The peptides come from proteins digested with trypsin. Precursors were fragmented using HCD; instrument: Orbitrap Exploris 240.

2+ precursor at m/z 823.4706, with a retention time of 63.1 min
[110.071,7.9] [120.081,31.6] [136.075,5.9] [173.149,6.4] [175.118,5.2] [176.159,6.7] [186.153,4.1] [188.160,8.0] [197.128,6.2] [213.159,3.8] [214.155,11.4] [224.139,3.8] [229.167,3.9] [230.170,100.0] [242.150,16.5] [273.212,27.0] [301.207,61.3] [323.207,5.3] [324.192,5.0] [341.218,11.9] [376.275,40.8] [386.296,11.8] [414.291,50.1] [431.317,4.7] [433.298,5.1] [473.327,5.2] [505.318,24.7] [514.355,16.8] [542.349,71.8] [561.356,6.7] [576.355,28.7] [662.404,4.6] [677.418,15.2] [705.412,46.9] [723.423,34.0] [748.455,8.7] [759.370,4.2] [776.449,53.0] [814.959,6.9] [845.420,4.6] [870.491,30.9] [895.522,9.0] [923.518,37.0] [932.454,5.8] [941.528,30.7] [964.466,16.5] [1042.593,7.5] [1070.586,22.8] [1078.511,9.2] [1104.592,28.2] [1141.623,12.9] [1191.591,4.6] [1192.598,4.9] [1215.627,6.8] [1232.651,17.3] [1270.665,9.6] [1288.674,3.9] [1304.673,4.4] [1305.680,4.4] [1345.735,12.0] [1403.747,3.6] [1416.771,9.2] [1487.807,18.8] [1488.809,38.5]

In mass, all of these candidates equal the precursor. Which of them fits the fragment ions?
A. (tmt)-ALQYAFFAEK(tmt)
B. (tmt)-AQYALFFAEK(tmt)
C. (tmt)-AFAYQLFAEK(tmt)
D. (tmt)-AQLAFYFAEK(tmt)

Candidate A. Series b and y, matched ions: 18 for A, 12 for B, 10 for C and 12 for D.

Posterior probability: 99%
Peak labels: {"120.081": "imm. F", "136.075": "imm. Y", "214.155": "LQ-CO internal", "230.170": "cleaved tag", "242.150": "LQ internal", "273.212": "a1", "301.207": "b1", "376.275": "y1", "386.296": "a2", "414.291": "b2", "505.318": "y2", "514.355": "a3", "542.349": "b3", "576.355": "y3", "677.418": "a4", "705.412": "b4", "723.423": "y4", "748.455": "a5", "776.449": "b5", "814.959": "precursor-NH3++", "870.491": "y5", "895.522": "a6", "923.518": "b6", "941.528": "y6", "1042.593": "a7", "1070.586": "b7", "1104.592": "y7", "1141.623": "b8", "1215.627": "y8-NH3", "1232.651": "y8", "1270.665": "b9", "1345.735": "y9"}